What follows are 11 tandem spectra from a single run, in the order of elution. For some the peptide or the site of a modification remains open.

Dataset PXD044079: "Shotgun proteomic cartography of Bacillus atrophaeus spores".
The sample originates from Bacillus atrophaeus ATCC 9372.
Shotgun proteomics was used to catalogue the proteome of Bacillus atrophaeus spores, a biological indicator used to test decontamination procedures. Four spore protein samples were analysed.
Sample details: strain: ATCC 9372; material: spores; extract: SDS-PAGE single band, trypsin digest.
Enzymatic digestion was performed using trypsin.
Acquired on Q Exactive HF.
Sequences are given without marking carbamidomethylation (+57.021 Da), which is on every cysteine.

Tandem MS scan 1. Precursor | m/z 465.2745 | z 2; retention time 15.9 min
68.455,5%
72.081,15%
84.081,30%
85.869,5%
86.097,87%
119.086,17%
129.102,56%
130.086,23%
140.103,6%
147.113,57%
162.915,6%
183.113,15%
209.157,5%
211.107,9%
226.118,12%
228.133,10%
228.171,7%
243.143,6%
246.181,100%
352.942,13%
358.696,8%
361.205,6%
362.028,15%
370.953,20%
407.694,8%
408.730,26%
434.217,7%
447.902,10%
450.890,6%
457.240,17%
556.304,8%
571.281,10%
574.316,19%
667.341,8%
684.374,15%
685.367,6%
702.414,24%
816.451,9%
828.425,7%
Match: LNKNVDVK
Confidence: secure, 99%
Chemical formula: C40H72N12O13
Matched intensity: 75%
Peak identities: y1 (147.113); y2 (246.181); y3 (361.205); y5 (574.316); y6 (702.414); y7 (816.451); y7++ (408.730); b2 (228.133); b6 (684.374); y1-H2O (129.102); y1-NH3 (130.086); y2-H2O (228.171); y5-H2O (556.304); b2-NH3 (211.107); b6-NH3 (667.341); internal-NK (243.143); internal-KNVD (457.240); imm V (72.081); imm K-NH3 (84.081); imm L/I (86.097)

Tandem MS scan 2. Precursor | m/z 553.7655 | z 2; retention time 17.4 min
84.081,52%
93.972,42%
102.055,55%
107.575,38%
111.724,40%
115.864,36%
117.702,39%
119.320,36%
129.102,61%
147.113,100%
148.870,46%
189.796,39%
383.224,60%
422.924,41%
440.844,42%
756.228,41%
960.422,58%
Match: TDRWGGSAEK
Confidence: uncertain, 60%
Peak identities: y1 (147.113); b9 (960.422); y1-H2O (129.102); imm K-NH3 (84.081); imm E (102.055)

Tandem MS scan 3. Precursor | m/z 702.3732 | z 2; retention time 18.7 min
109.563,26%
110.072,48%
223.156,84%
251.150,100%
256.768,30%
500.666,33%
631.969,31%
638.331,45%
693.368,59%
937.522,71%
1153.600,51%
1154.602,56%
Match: HLTDHGTLPERK
Confidence: uncertain, 60%
Peak identities: y8 (937.522); y10 (1153.600); b2 (251.150); a2 (223.156); precursor-H2O++ (693.368); imm H (110.072); y10 isotope (1154.602)

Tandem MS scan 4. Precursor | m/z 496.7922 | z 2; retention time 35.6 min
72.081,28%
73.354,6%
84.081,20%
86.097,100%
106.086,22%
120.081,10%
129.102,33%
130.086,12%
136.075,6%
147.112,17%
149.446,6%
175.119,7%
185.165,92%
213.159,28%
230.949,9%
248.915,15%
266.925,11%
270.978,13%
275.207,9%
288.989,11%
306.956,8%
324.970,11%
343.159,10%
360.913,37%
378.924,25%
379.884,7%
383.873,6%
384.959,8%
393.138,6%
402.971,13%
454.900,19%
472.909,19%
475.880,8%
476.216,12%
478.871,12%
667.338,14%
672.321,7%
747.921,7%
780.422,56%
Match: LVLNDYKK
Confidence: secure, 98%
Chemical formula: C46H77N11O13
Matched intensity: 58%
Peak identities: y1 (147.112); y2 (275.207); y5 (667.338); y6 (780.422); b2 (213.159); y1-H2O (129.102); y1-NH3 (130.086); a2 (185.165); internal-LND (343.159); internal-NDY (393.138); imm V (72.081); imm K-NH3 (84.081); imm L/I (86.097); imm Y (136.075)

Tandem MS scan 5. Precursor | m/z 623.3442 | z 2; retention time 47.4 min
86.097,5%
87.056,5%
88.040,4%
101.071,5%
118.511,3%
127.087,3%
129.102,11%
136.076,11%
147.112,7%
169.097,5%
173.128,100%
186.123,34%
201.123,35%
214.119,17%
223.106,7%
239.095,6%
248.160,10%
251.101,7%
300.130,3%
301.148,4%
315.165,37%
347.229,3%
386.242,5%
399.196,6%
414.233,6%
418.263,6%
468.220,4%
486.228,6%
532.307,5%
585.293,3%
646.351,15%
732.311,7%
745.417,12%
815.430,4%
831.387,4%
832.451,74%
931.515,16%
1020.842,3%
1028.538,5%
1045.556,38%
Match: TVNVSVNNAVTK
Confidence: secure, 99%
Chemical formula: C52H92N16O19
Matched intensity: 84%
Peak identities: y1 (147.112); y2 (248.160); y3 (347.229); y4 (418.263); y5 (532.307); y6 (646.351); y7 (745.417); y8 (832.451); y9 (931.515); y10 (1045.556); b2 (201.123); b3 (315.165); b4 (414.233); y1-H2O (129.102); y8-NH3 (815.430); y10-NH3 (1028.538); a2 (173.128); internal-VN-CO (186.123); internal-VN (214.119); internal-NNA (300.130); internal-NVS (301.148); internal-VNNA (399.196); imm N (87.056)

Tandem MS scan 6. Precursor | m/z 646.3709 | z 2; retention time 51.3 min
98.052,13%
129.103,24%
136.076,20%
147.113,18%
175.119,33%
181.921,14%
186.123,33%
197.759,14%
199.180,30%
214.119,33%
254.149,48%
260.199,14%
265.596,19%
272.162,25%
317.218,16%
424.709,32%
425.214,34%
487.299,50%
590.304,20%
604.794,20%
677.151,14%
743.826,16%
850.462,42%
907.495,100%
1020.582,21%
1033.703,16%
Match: ISAIGTYVPSKR
Confidence: probable, 90%
Chemical formula: C58H98N16O17
Matched intensity: 47%
Peak identities: y1 (175.119); y4 (487.299); y7 (850.462); y8 (907.495); y9 (1020.582); b3 (272.162); b3-H2O (254.149); imm Y (136.076)

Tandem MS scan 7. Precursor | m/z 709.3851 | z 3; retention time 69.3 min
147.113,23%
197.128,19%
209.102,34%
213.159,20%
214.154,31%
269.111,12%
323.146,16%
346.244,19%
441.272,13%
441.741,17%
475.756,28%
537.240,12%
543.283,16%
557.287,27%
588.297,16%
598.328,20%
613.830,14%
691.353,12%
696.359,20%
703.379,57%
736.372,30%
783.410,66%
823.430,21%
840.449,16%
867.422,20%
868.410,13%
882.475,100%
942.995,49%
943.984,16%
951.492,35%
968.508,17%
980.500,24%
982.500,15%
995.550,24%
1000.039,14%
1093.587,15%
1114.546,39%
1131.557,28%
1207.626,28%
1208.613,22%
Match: QIVDRLDQYIVGQHDAKK
Confidence: secure, 99%
Chemical formula: C93H152N28O29
Matched intensity: 65%
Peak identities: y1 (147.113); y3 (346.244); y5 (598.328); y7 (783.410); y8 (882.475); y8++ (441.741); y9 (995.550); y16++ (942.995); b7 (840.449); b8 (968.508); b9 (1131.557); b7-NH3 (823.430); b8-NH3 (951.492); b8-H2O++ (475.756); b9-NH3 (1114.546); b9-H2O++ (557.287); b10-H2O++ (613.830); a2 (214.154); precursor-H2O+++ (703.379); internal-IV (213.159); internal-GQH (323.146)

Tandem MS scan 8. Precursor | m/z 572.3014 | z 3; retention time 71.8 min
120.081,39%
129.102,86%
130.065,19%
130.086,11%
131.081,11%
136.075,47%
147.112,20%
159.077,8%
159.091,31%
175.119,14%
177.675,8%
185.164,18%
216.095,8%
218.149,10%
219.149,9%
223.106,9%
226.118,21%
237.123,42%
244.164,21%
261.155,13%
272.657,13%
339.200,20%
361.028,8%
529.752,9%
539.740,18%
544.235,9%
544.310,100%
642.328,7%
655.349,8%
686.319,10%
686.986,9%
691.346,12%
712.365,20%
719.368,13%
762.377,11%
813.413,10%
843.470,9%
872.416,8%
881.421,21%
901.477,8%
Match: ASDVKHSFWIPSVGGK
Confidence: probable, 90%
Chemical formula: C79H119N21O22
Matched intensity: 48%
Peak identities: y1 (147.112); y3 (261.155); y3++ (131.081); y6 (544.310); y6++ (272.657); y8 (843.470); b2 (159.077); b8 (872.416); b9++ (529.752); y1-H2O (129.102); y1-NH3 (130.086); b13-NH3++ (719.368); imm F (120.081); imm W (159.091)

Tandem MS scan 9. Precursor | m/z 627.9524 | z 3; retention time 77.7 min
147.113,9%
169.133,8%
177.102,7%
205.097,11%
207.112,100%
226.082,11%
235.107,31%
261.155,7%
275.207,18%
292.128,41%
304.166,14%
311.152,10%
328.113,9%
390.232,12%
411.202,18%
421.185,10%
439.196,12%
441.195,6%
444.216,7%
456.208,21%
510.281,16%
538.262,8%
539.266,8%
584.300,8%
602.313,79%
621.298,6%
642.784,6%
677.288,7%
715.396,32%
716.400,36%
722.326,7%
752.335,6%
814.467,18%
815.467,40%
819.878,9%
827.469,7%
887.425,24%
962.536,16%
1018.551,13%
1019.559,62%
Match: ENPVASHEMPLDDWNK
Confidence: probable, 90%
Chemical formula: C81H120N22O28S
Matched intensity: 11%
Peak identities: y1 (147.113); y2 (261.155); y5 (677.288); y7 (887.425); y7++ (444.216); y10++ (642.784); y14++ (819.878); b2-H2O (226.082)

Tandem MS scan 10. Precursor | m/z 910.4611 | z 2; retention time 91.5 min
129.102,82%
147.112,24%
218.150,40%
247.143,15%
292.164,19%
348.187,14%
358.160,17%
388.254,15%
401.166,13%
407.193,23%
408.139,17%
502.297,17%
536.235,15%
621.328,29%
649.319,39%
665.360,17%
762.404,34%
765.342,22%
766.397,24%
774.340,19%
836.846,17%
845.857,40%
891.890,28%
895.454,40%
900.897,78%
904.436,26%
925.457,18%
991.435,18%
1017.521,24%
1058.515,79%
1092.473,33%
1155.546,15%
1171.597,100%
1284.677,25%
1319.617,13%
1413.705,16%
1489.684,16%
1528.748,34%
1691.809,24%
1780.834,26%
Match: KYDEILYETYNGIAK
Confidence: secure, 99%
Chemical formula: C84H126N18O27
Matched intensity: 64%
Peak identities: y1 (147.112); y2 (218.150); y4 (388.254); y5 (502.297); y6 (665.360); y7 (766.397); y8 (895.454); y9 (1058.515); y10 (1171.597); y11 (1284.677); y12 (1413.705); y13 (1528.748); y14 (1691.809); b2 (292.164); b3 (407.193); b4 (536.235); b5 (649.319); b6 (762.404); b7 (925.457); b9 (1155.546); b12 (1489.684); y1-H2O (129.102); internal-DEI (358.160); internal-YDE (408.139)

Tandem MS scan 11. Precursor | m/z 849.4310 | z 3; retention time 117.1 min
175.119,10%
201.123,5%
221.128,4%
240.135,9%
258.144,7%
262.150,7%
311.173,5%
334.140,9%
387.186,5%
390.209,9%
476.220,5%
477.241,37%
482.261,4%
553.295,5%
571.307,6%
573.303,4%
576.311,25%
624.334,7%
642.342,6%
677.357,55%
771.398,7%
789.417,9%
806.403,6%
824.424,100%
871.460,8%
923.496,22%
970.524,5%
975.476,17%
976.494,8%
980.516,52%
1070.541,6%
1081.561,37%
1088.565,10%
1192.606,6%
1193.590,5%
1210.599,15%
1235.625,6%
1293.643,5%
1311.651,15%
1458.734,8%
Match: EKELAAFADIFTETGVFTVSQSR
Confidence: secure, 99%
Chemical formula: C114H176N28O38
Matched intensity: 89%
Peak identities: y1 (175.119); y2 (262.150); y3 (390.209); y4 (477.241); y5 (576.311); y6 (677.357); y7 (824.424); y8 (923.496); y9 (980.516); y10 (1081.561); y11 (1210.599); y12 (1311.651); b2 (258.144); b3 (387.186); b5 (571.307); b6 (642.342); b7 (789.417); b9 (975.476); b10 (1088.565); b11 (1235.625); y12-H2O (1293.643); b2-H2O (240.135); b4-H2O (482.261); b5-H2O (553.295); b6-H2O (624.334); b7-H2O (771.398); b10-H2O (1070.541); internal-TV (201.123); internal-FAD (334.140)